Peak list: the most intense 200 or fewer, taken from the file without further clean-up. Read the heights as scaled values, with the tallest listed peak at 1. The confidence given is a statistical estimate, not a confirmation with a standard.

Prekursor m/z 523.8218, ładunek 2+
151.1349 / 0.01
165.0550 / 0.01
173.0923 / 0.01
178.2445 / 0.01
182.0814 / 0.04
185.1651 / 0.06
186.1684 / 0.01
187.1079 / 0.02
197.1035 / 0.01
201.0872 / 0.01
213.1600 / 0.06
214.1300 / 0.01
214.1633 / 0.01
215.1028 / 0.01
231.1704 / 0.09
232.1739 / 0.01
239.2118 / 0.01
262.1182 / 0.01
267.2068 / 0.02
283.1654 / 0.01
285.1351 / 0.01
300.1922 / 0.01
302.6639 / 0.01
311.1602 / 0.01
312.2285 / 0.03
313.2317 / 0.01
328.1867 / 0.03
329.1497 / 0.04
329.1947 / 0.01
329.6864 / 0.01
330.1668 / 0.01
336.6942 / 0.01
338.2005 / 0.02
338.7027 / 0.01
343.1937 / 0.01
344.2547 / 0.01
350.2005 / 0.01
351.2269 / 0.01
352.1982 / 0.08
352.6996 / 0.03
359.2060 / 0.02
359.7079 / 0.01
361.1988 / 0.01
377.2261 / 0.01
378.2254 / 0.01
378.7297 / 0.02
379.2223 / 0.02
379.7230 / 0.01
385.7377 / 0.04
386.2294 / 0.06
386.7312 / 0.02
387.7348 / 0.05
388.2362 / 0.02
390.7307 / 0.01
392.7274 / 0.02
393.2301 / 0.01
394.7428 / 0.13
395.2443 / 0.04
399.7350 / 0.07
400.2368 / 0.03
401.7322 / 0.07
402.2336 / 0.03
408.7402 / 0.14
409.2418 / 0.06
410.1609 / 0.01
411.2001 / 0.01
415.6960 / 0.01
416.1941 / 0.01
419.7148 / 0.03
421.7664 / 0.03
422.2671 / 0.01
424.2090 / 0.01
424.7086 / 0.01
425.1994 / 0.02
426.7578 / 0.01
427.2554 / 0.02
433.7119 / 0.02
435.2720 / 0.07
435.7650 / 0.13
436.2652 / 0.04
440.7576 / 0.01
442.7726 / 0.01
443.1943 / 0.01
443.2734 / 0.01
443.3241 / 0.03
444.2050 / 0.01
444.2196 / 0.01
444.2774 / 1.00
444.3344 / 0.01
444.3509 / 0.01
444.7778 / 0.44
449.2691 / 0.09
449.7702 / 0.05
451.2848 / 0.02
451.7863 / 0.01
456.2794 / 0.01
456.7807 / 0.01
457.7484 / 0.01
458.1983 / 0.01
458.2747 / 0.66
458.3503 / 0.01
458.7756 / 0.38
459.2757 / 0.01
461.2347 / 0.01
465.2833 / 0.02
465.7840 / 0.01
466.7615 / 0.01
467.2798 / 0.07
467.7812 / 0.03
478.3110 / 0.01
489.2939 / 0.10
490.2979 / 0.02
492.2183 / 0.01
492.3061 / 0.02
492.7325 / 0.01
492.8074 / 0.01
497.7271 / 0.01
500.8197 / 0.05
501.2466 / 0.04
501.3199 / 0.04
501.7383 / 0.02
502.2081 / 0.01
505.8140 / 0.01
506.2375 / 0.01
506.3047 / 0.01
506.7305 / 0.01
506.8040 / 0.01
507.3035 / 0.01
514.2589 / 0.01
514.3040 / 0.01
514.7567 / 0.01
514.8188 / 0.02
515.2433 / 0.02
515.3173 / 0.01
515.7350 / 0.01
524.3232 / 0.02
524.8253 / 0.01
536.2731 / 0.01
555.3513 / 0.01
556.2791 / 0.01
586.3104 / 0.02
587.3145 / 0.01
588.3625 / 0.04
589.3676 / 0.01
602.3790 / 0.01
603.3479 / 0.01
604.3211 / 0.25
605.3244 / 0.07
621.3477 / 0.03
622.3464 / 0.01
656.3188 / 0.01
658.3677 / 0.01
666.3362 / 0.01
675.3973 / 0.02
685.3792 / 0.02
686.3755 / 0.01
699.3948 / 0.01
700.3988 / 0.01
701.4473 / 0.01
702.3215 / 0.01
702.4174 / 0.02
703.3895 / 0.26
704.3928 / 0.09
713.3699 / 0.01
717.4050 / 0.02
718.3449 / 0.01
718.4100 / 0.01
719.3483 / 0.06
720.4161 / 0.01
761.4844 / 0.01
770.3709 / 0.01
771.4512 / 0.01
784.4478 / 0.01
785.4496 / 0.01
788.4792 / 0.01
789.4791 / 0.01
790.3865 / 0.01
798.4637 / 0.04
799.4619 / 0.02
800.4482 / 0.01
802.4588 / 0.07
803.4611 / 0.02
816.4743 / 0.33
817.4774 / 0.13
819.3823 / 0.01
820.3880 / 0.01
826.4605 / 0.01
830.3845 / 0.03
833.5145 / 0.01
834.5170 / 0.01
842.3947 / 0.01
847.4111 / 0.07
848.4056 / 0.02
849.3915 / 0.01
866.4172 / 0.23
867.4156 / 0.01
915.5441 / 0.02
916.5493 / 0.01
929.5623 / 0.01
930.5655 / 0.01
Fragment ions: y2 = 231.1704, y3 = 344.2547, y4 = 443.3241, y7 = 833.5145, b2 = 214.1300, b3 = 361.1988, b4 = 489.2939, b5 = 604.3211, b5++ = 302.6639, b6 = 703.3895, b6++ = 352.1982, b7 = 816.4743, b7++ = 408.7402, b8 = 915.5441, b8++ = 458.2747, y2-H2O = 213.1600, b2-NH3 = 197.1035, b5-H2O = 586.3104, b6-H2O = 685.3792, b7-H2O = 798.4637, b7-H2O++ = 399.7350, b8-H2O++ = 449.2691, a6 = 675.3973, a7 = 788.4792, parent-H2O++ = 514.8188, internal DV-CO = 187.1079, internal DV = 215.1028, internal VLV = 312.2285, internal DVL = 328.1867, internal DVLV = 427.2554, internal KDVL = 456.2794, y2-H2O iso1 = 214.1633, y2 iso1 = 232.1739, internal VLV iso1 = 313.2317, b6++ iso1 = 352.6996, b7-H2O++ iso1 = 400.2368, b7++ iso1 = 409.2418, b8-H2O++ iso1 = 449.7702, b8++ iso1 = 458.7756, b8++ iso2 = 459.2757, b4 iso1 = 490.2979, parent-H2O++ iso1 = 515.3173, b5-H2O iso1 = 587.3145, b5 iso1 = 605.3244, b6 iso1 = 704.3928, a7 iso1 = 789.4791, b7-H2O iso1 = 799.4619, b7 iso1 = 817.4774, y7 iso1 = 834.5170, b8 iso1 = 916.5493
Peptide call: GRFKDVLVL
Assignment confidence: 0.99
Runners-up: none found
Mods: none
Molecular formula: C49H83N13O12
Mass error: +0.6 ppm
Protein match: Rho guanine nucleotide exchange factor 2 (ARHGEF2, Q92974)
Location: 486-494
Neutral mass: 1045.629 Da
Probably co-isolated: AEGPHINFY, charge 2, m/z 524.25; its peaks: y1 = 182.0814, b2 = 201.0872, y2 = 329.1497, y3 = 443.1943, b5 = 492.2183, y4 = 556.2791, b7 = 719.3483, y6 = 790.3865, y7 = 847.4111, b8 = 866.4172

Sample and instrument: The sample analysed here came from Homo sapiens. The analysis was done without digesting the sample with a protease. Ions fragmented via CID.